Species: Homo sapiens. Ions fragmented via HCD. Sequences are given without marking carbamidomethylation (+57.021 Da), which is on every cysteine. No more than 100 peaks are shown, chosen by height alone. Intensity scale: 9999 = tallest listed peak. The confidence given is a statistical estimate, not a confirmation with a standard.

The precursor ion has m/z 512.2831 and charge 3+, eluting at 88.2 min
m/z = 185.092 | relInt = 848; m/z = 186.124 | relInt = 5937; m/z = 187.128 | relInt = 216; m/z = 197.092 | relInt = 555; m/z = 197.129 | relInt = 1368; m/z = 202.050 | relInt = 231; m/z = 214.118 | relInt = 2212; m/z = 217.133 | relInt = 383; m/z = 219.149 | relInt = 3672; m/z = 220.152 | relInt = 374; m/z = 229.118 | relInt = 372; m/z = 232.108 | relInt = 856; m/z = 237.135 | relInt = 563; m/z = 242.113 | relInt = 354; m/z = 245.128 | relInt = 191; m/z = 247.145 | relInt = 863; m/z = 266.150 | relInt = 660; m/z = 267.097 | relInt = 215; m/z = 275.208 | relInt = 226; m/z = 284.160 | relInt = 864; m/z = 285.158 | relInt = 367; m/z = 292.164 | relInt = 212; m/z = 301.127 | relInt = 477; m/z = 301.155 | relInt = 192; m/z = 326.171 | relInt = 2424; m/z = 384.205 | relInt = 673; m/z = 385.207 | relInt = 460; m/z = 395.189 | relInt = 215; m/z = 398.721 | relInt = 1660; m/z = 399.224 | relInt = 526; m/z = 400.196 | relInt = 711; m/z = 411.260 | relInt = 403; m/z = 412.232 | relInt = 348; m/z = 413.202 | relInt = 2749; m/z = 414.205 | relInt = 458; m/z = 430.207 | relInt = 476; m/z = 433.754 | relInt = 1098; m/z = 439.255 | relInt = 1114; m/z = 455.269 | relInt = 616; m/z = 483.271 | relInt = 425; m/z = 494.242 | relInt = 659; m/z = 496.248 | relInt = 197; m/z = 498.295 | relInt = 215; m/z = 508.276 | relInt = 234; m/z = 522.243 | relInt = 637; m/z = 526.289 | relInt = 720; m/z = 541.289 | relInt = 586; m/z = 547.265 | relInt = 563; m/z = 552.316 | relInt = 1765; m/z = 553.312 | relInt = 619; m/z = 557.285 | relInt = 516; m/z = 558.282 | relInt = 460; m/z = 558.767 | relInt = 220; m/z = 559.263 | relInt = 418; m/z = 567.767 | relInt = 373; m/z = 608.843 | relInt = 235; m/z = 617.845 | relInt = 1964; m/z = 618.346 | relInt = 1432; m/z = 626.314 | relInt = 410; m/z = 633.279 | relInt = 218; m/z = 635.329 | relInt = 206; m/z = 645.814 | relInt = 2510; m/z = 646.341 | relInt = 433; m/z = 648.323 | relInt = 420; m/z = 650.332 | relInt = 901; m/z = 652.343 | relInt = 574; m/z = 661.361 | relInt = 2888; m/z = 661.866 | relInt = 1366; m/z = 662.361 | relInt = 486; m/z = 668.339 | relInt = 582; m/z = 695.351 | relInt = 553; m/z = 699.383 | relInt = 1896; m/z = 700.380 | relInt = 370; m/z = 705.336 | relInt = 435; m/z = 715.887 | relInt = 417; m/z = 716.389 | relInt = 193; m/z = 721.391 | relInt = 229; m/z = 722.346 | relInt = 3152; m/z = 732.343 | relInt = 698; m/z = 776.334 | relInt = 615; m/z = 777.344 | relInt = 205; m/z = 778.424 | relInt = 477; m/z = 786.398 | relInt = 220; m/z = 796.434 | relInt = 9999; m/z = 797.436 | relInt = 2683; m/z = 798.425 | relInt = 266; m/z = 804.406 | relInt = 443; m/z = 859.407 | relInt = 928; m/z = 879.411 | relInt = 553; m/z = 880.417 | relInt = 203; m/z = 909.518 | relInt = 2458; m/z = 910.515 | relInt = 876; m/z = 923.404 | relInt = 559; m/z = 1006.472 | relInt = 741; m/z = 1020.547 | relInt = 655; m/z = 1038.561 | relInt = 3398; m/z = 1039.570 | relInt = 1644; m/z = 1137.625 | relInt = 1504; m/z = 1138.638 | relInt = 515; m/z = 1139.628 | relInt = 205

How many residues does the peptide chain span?
Length: 14 residues.

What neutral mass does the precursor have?
Mass (neutral) 1533.827 Da, computed as (m/z − 1.00728) × 3.

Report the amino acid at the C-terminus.
K = lysine.

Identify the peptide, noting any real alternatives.
NVSPVELPFGGYKK
Est. probability: 0.99
Other possibilities: nothing close

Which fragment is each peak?
796.434: y(7)
186.124: a(2)
1038.561: y(9)
661.361: y(12)^2
413.202: internal SPVE
797.436: y(7) isotope
909.518: y(8)
326.171: internal PVE
214.118: b(2)
617.845: y(11)^2
699.383: y(6)
552.316: y(5)
398.721: y(7)^2
1039.570: y(9) isotope
1137.625: y(10)
618.346: y(11)^2 isotope
197.129: internal PV
661.866: y(12)^2 isotope
439.255: internal PVEL
650.332: internal PFGGYK
910.515: y(8) isotope
284.160: internal VSP
185.092: internal SP
266.150: internal VSP-H2O
1020.547: y(9)-H2O
197.092: b(2)-NH3
399.224: y(7)^2 isotope
1138.638: y(10) isotope
414.205: internal SPVE isotope
626.314: b(6)
217.133: internal PF-CO
229.118: internal VE
412.232: y(11)^3
608.843: y(11)-H2O^2
721.391: b(7)-H2O
275.208: y(2)
187.128: a(2) isotope
292.164: internal YK
245.128: internal PF